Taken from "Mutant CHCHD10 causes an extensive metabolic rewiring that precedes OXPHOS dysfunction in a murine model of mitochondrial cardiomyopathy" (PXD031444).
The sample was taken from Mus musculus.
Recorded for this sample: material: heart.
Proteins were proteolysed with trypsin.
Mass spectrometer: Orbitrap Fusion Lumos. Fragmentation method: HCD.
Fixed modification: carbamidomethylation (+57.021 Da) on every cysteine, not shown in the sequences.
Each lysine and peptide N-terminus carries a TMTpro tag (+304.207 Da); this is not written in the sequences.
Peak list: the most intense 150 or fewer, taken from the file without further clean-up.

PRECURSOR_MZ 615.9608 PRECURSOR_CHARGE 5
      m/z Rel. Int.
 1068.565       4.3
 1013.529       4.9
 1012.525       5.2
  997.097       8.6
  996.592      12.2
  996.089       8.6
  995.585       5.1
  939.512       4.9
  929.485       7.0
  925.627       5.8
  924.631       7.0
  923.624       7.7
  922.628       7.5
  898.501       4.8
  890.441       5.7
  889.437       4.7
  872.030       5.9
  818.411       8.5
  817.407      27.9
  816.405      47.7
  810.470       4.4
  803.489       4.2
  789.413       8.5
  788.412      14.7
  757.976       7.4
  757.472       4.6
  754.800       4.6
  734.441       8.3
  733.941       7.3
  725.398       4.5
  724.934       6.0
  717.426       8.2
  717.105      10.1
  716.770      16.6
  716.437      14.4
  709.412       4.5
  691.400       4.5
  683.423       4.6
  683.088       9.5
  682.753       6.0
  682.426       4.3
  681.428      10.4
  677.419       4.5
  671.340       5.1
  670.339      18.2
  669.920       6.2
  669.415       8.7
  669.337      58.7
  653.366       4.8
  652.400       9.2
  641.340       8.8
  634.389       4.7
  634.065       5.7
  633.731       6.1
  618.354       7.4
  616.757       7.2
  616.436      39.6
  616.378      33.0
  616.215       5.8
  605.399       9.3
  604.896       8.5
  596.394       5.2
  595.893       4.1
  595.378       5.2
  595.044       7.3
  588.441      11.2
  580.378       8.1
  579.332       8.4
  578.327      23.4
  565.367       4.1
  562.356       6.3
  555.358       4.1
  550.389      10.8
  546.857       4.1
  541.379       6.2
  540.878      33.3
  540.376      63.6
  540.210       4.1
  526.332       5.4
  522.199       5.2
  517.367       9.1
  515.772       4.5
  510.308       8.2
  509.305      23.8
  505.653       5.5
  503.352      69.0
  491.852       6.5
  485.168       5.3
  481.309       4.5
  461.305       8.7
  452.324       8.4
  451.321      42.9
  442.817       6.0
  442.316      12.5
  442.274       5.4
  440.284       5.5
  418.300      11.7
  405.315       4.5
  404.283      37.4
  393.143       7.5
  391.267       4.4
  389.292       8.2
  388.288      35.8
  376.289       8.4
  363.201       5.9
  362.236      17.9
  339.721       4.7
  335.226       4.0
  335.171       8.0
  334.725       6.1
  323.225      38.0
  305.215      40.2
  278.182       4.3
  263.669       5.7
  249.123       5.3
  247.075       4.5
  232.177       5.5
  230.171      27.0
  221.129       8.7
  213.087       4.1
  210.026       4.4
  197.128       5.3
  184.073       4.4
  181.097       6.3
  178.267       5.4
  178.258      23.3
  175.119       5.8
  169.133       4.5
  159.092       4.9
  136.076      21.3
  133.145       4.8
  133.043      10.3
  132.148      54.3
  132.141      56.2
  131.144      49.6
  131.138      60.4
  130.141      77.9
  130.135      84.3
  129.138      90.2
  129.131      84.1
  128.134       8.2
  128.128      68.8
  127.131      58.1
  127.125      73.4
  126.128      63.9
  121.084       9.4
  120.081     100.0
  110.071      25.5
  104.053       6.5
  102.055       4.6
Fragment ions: 451.321 y1+ +K, 442.316 y2++ +K, 491.852 y3++ +V, 540.376 y4++ +P, 604.896 y5++ +E, 669.415 y6++ +E, 733.941 y7++ +E, 633.731 y8+++ +K, 682.753 y9+++ +F, 716.437 y10+++ +T, 362.236 b1+ +G, 509.305 b2+ +F, 669.337 b3+ +C, 816.405 b4+ +F, 929.485 b5+ +I, 595.893 y5-H2O++, 724.934 y7-H2O++, 1012.525 b6-H2O+, 481.309 a2+, 641.340 a3+, 788.412 a4+, 681.428 int. TFK, 691.400 int. KEE, 810.470 int. TFKE, 102.055 immonium E, 120.081 immonium F, 133.043 immonium C(cam), 305.215 intact tag, 126.128 tag reporter, 127.125 tag reporter, 127.131 tag reporter, 128.128 tag reporter, 128.134 tag reporter, 129.131 tag reporter, 129.138 tag reporter, 130.135 tag reporter, 130.141 tag reporter, 131.138 tag reporter, 131.144 tag reporter, 132.141 tag reporter, 132.148 tag reporter, 133.145 tag reporter, 121.084 immonium F 13C, 442.817 y2++ 13C, 452.324 y1+ 13C, 510.308 b2+ 13C, 540.878 y4++ 13C, 541.379 y4++ 13C2, 596.394 y5-H2O++ 13C, 605.399 y5++ 13C, 634.065 y8+++ 13C, 669.920 y6++ 13C, 670.339 b3+ 13C, 671.340 b3+ 13C2, 682.426 int. TFK 13C, 683.088 y9+++ 13C, 683.423 y9+++ 13C2, 716.770 y10+++ 13C, 717.105 y10+++ 13C2, 734.441 y7++ 13C, 789.413 a4+ 13C, 817.407 b4+ 13C, 818.411 b4+ 13C2, 1013.529 b6-H2O+ 13C
Putative peptide: GFCFITFKEEEPVKK
Estimated confidence: 99%
Modified residues: only the fixed ones
Share of listed intensity explained: 66%
Cleavages seen: 14 of 14
Protein: Heterogeneous nuclear ribonucleoprotein D0 (Hnrnpd, Q60668)
Residues: 224-238
Organism: Mus musculus
Observed mass: 3074.768 Da
Order not fixed by the main ion series: none